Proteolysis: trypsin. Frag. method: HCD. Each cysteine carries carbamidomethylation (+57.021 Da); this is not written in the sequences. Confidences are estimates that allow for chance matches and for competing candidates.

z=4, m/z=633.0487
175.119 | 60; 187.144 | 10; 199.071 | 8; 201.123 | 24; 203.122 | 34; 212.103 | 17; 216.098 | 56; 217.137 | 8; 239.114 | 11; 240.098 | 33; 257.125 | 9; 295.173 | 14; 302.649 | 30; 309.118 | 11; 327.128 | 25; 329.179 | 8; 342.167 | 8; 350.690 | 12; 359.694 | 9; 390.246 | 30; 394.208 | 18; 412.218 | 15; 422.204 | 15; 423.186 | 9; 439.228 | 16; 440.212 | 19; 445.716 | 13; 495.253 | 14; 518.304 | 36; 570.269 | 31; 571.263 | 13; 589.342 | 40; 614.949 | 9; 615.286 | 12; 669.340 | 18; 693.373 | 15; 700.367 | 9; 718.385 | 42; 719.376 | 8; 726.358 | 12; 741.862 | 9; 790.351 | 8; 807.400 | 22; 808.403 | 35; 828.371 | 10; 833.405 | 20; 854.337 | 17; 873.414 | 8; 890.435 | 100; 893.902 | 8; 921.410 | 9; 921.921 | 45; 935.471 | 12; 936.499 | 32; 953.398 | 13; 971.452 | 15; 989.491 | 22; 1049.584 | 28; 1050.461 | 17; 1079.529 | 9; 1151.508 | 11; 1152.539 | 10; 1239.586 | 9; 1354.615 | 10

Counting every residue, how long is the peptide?
23 residues long.

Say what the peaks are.
y1 +R 175.119, y3 +SK 390.246, y4 +Q 518.304, y5 +A 589.342, y5++ 295.173, y6 +E 718.385, y6++ 359.694, y7 +D 833.405, y8 +G 890.435, y8++ 445.716, y9 +V 989.491, y9++ 495.253, y11 +SY 1239.586, y12 +D 1354.615, y13++ +K 741.862, y17++ 921.921, y17+++ 614.949, y18++ +V 971.452, b2 +QQ 257.125, y6-H2O 700.367, y6-H2O++ 350.690, y8-NH3 873.414, b2-H2O 239.114, b2-NH3 240.098, b3-NH3 327.128, b4-H2O 439.228, b4-NH3 440.212, b5-H2O 570.269, b5-NH3 571.263, b6-H2O 669.340, b7-H2O 726.358, int SI 201.123, int QS 216.098, int QSI 329.179, y17+++ isotope 615.286

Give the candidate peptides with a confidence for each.
QQSIMVGMGN(deam)KDSYVGDEAQSKR, probability 0.95

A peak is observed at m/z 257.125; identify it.
At m/z 257.125: b2, corresponding to the first 2 residues (QQ), charge 1+.